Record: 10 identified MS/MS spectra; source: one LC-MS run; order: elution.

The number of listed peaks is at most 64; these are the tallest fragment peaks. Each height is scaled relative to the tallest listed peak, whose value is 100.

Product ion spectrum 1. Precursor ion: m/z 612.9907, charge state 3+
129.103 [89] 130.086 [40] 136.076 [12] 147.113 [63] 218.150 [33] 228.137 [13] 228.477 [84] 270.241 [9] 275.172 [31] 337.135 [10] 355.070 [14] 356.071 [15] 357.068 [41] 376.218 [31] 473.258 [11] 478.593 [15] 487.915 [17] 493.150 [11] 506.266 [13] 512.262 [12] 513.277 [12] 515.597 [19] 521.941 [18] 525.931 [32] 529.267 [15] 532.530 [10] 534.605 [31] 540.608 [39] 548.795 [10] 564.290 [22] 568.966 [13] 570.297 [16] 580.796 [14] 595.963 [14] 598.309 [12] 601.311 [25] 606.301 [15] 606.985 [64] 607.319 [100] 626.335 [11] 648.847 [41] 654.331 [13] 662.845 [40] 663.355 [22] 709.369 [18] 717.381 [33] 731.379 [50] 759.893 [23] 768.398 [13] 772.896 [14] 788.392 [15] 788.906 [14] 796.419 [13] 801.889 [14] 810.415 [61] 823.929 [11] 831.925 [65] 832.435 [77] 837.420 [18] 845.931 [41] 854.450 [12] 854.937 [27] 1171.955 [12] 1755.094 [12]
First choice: NGYNLRRHEAIHTGAK
Confidence: 90%
Competing matches: none in contention
Marked peaks:
607.32 prec-NH3+++
129.10 y1-H2O
606.99 prec-H2O+++
147.11 y1
810.42 b14++
731.38 b12++
845.93 b15++
130.09 y1-NH3
662.85 b11++
218.15 y2
376.22 y4
275.17 y3
837.42 b15-NH3++
606.30 b10++
801.89 b14-NH3++
772.90 b13-H2O++
506.27 b8++
654.33 b11-NH3++
136.08 imm Y
513.28 y5

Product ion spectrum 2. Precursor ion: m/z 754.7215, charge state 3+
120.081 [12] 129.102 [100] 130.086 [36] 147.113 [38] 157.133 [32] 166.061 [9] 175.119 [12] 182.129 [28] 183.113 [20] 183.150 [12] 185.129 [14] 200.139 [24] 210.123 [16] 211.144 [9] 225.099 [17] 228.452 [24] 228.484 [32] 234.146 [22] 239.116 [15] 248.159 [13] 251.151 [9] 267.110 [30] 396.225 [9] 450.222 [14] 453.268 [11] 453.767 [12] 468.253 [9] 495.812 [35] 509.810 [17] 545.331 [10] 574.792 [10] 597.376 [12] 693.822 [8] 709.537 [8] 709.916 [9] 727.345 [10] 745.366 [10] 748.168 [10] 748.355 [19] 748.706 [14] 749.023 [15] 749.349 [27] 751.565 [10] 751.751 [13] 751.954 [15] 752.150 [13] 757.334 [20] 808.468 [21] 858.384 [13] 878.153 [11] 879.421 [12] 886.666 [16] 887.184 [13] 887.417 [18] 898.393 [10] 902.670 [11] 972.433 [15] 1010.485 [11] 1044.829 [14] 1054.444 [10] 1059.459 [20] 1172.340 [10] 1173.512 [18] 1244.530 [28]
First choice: AIQRKPNPLANSNTSGYSESK
Confidence: 99%
Competing matches: none in contention
Marked peaks:
129.10 y1-H2O
147.11 y1
130.09 y1-NH3
157.13 a2
1244.53 y12
234.15 y2
808.47 b7
757.33 y7
1059.46 y10
1173.51 y11
509.81 b9++
972.43 y9
450.22 y4
748.71 prec-H2O+++
185.13 b2
858.38 y8
453.77 b8++ iso1
597.38 b5
453.27 b8++
545.33 b10++
396.23 b7-NH3++

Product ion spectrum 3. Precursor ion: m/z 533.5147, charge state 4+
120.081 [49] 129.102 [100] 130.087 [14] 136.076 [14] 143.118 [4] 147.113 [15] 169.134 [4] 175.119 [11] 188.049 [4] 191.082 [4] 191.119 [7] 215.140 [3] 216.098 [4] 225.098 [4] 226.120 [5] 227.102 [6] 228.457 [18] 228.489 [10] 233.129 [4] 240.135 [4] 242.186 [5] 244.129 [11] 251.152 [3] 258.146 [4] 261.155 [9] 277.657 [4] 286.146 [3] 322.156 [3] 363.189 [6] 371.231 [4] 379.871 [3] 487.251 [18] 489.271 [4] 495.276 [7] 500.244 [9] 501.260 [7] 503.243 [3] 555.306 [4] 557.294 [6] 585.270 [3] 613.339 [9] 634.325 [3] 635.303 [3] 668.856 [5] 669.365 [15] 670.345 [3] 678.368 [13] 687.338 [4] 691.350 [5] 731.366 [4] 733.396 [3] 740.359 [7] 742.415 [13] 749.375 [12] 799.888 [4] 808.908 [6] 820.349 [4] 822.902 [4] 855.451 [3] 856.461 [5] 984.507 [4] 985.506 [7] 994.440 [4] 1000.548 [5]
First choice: RKEGTSVLEHTSDGFPENK
Confidence: 90%
Competing matches: none in contention
Marked peaks:
129.10 y1-H2O
120.08 imm F
487.25 y4
147.11 y1
130.09 y1-NH3
749.38 b14++
244.13 y4++
261.16 y2
740.36 b14-H2O++
1000.55 b9
277.66 b5-H2O++
822.90 b15++
994.44 y9
634.33 y5
379.87 b10+++
Probable second peptide in the scan: LKEIKEELLHSEK, 3+, precursor 532.64. Ions: b2 242.19, y3 363.19, b3 371.23, y4 500.24, y7 855.45

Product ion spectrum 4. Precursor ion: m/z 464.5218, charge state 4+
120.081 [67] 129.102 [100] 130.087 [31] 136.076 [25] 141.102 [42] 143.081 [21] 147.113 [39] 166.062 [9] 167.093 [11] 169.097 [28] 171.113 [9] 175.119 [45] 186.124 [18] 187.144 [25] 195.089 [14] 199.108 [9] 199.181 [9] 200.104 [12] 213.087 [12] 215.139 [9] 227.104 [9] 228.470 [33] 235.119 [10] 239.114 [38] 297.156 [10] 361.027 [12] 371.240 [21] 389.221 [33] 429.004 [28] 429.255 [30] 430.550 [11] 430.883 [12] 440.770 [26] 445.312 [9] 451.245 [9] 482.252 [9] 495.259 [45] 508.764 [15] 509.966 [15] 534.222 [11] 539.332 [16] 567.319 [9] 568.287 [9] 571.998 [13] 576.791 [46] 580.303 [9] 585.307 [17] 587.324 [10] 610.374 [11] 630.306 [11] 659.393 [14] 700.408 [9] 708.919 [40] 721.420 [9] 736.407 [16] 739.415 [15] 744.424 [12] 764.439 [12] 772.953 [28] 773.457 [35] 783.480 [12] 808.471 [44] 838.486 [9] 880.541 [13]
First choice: AAPAQVRPPSPGNIRPVK
Confidence: 90%
Competing matches: none in contention
Marked peaks:
129.10 y1-H2O
808.47 y15++
708.92 y13++
147.11 y1
773.46 y14++ iso1
130.09 y1-NH3
429.26 y16++++ iso1
429.00 y16++++
772.95 y14++
440.77 y8++
143.08 b2
659.39 y12++
880.54 y8
764.44 y14-NH3++
783.48 y7
297.16 int PAQ
700.41 y13-NH3++
Probable second peptide in the scan: M(ox)KEEVPTALVEAHVRK, 4+, precursor 464.00. Ions: b4 534.22, y5 610.37, y6 739.42, y7 838.49

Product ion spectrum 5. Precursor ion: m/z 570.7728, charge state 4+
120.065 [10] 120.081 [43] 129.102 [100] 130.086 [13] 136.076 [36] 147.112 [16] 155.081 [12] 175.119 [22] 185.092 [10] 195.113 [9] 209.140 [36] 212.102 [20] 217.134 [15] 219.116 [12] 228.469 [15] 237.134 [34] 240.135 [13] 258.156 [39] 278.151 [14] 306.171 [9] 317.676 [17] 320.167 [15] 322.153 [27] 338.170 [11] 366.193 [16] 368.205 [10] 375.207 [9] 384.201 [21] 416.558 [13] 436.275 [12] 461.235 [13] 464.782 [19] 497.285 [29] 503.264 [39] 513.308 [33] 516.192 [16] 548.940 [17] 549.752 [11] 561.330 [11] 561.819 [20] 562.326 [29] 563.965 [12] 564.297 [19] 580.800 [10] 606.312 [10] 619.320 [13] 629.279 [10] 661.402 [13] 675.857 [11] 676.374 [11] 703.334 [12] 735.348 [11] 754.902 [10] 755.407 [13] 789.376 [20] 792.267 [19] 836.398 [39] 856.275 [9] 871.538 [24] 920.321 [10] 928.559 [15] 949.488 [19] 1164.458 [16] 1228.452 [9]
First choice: M(ox)VKQPCPSESDIITEEDKSK
Confidence: 90%
Competing matches: none in contention
Marked peaks:
129.10 y1-H2O
503.26 b4
836.40 y7
789.38 y14++
949.49 y8
147.11 y1
130.09 y1-NH3
703.33 b6
219.12 a2
735.35 y6
606.31 y5
375.21 b3

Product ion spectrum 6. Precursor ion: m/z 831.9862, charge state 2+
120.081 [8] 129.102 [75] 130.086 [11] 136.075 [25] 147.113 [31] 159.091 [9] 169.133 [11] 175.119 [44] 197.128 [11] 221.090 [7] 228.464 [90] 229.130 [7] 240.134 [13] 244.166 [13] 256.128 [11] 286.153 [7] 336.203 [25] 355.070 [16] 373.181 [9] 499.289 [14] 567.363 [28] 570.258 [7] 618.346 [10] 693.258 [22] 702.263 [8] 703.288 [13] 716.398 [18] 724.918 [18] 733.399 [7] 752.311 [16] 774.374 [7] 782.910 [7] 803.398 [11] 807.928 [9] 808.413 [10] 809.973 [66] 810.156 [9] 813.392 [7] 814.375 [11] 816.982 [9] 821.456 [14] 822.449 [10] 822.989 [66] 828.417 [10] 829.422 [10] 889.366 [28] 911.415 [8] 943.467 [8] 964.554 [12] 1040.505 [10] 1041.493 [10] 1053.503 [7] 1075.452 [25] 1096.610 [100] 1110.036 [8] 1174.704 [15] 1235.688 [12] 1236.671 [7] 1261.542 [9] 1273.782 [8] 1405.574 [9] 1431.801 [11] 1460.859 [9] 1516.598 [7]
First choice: LTPVRPAAASPIVSGAR
Confidence: 90%
Competing matches: none in contention
Marked peaks:
1096.61 y12
822.99 prec-H2O++
175.12 y1
567.36 b5
716.40 y15-NH3++
724.92 y15++
1174.70 b12
240.13 int PAA
964.55 b10
1235.69 y13-NH3
1431.80 y15-NH3
197.13 b2-H2O
256.13 int ASP
618.35 y13-NH3++
373.18 y4-NH3
1273.78 b13
229.13 y2-NH3
286.15 y3-NH3

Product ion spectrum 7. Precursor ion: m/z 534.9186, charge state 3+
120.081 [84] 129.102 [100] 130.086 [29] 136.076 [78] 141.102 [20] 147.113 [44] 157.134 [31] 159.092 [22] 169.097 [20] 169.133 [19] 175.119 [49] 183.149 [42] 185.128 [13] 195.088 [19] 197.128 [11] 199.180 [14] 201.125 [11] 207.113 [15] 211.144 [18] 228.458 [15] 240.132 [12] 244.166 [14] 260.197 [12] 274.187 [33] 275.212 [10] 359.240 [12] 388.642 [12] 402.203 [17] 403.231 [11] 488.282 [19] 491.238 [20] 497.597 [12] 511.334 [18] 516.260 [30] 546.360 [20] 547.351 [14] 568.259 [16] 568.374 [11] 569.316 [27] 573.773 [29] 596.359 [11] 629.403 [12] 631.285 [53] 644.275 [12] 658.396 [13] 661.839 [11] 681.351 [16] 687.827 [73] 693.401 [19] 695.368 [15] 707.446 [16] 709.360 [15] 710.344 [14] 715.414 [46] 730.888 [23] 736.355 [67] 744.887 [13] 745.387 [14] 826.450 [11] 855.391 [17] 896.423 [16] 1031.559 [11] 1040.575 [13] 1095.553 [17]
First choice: MPLDDLDREDEVR
Confidence: 99%
Competing matches: none in contention
Marked peaks:
687.83 y11++
736.36 y12++
631.29 y10++
175.12 y1
274.19 y2
516.26 y8++
573.77 y9++
491.24 y12+++
402.20 y6++
403.23 y3

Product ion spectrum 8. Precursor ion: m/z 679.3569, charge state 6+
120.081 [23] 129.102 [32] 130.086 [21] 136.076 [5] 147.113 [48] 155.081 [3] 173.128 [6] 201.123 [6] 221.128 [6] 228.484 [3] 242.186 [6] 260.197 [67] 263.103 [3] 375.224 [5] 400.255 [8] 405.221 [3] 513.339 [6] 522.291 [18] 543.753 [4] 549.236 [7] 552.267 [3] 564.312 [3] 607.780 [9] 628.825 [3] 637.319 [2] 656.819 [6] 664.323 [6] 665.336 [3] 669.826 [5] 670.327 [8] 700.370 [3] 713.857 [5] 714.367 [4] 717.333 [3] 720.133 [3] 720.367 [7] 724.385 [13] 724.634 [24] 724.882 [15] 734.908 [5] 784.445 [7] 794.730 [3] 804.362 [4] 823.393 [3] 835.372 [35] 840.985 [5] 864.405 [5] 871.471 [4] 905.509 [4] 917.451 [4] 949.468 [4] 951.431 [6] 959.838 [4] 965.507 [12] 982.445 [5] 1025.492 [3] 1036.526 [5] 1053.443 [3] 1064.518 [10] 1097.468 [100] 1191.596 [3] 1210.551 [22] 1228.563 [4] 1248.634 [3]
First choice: LSTGREAVCFIPGEGHTLQEHQIVLVEGGRTQDLPGVK
Confidence: 90%
Competing matches: none in contention
Marked peaks:
147.11 y1
129.10 y1-H2O
120.08 imm F
130.09 y1-NH3
965.51 y27+++
1064.52 b10
400.26 y4
784.45 y15++
173.13 a2
201.12 b2
513.34 y5
734.91 y14++
1036.53 a10
840.99 y16++
917.45 b9
564.31 y11++
552.27 b16+++
Probable second peptide in the scan: TFREWDFDLK, 2+, precursor 678.83. Ions: y2 260.20, y3 375.22, b3 405.22, y4 522.29, y5 637.32, y6 823.39, b6 835.37, b7 982.45, b8 1097.47, b9 1210.55

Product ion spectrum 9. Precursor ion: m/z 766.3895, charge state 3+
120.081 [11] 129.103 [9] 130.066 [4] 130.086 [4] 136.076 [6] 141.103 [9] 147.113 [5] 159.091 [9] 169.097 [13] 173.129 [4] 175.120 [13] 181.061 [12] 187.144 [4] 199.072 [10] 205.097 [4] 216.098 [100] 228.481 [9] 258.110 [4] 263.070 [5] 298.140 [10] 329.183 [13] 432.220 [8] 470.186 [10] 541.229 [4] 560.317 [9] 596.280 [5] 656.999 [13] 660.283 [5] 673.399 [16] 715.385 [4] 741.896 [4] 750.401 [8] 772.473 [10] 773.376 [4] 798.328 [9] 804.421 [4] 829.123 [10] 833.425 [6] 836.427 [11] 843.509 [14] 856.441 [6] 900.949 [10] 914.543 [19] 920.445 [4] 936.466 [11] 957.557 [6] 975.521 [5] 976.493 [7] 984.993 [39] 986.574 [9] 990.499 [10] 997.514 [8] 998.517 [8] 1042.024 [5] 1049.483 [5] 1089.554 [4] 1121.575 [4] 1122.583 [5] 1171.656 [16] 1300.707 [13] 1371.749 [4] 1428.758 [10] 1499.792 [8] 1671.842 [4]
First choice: SQLPAEGDAGAEWAAAVLKQER
Confidence: 99%
Competing matches: none in contention
Marked peaks:
216.10 b2
984.99 y19++
914.54 y8
673.40 y5
1171.66 y10
843.51 y7
169.10 int PA
329.18 b3
1300.71 y11
657.00 y19+++
175.12 y1
836.43 y16++
936.47 y18++
900.95 y17++
470.19 int PAEGD
1428.76 y13
298.14 int PAE
199.07 b2-NH3
772.47 y6
141.10 int PA-CO
159.09 imm W
560.32 y4
997.51 b20++
750.40 y14++
1499.79 y14
432.22 y3
976.49 y19-NH3++
1371.75 y12
1671.84 y16
741.90 y14-NH3++
258.11 int QE
541.23 int PAEGDA

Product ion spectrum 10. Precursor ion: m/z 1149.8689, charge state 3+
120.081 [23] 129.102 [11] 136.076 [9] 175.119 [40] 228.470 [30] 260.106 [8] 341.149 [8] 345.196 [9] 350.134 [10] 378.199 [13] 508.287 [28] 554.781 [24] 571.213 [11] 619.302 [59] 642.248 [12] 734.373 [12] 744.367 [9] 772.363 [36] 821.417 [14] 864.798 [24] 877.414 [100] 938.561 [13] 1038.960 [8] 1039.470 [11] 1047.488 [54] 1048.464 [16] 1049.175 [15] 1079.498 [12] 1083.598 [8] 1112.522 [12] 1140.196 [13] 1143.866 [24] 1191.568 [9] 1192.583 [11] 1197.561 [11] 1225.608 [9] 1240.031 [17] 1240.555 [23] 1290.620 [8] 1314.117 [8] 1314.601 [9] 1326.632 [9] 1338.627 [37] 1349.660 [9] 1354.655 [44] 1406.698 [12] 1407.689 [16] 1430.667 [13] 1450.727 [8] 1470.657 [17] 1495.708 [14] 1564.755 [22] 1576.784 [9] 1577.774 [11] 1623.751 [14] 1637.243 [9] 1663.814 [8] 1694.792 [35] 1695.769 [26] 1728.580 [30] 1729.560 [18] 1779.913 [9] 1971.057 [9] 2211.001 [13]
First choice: (ac)-MEREALPWGLEPQDVQSSDEMRSPEGYLR
Confidence: 90%
Competing matches: none in contention
Marked peaks:
877.41 y15++
619.30 y10++
1047.49 y18++
1354.66 b11
175.12 y1
1338.63 y23++
772.36 b6
1694.79 b14
508.29 y4
1143.87 prec-H2O+++
554.78 y9++
1564.76 y27-NH3++
1470.66 b25++
1049.18 y27+++
821.42 y7
1430.67 y25++
2211.00 b19
1112.52 b9
734.37 y6
642.25 b5-NH3
1039.47 b18-H2O++
571.21 b4-NH3
350.13 int EGY
136.08 imm Y
744.37 a6
1225.61 b10
1637.24 b28++
1314.12 b22++
1038.96 y18-NH3++
341.15 int PQD

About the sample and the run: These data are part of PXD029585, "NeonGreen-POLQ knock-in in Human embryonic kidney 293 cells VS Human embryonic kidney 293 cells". The sample was prepared from Homo sapiens. Nuclear extracts (5 mg) immunoprecipitated with mNeonGreen-Trap magnetic agarose beads, on-bead trypsin/LysC digestion, C18 StageTip desalting; label-free nanoLC-MS/MS on Orbitrap Exploris 480. Conditions of this sample: strain: HEK-293T; material: nuclear extract; extract: mNeonGreen-Trap immunoprecipitation. Proteolysis was carried out with trypsin. Instrument: Orbitrap Exploris 480 (fragmentation by HCD).